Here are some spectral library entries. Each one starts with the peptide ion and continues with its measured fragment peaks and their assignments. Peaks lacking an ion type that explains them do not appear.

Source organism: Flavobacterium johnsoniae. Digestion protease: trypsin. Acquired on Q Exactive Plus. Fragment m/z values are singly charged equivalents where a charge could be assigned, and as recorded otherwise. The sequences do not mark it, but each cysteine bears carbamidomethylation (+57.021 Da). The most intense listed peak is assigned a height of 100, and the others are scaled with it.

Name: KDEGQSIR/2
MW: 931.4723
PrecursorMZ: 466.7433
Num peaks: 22
84.081 100 K-NH3 immonium
86.097 2 L/I immonium
101.108 6 a(1)
112.087 1 R-NH3 immonium
158.092 1 y(1)-NH3
175.119 13 y(1)
226.118 6 b(2)-H2O
227.102 5 b(2)-NH3
244.130 4 b(2)
288.203 1 y(2)
358.210 1 y(3)-NH3
375.235 4 y(3)
457.736 3 parent-H2O++
503.294 3 y(4)
560.314 24 y(5)
645.285 1 b(6)
671.344 4 y(6)-H2O
689.357 33 y(6)
786.371 2 y(7)-H2O
787.364 2 y(7)-NH3
804.384 85 y(7)
932.480 70 parent
Confidence in the match: high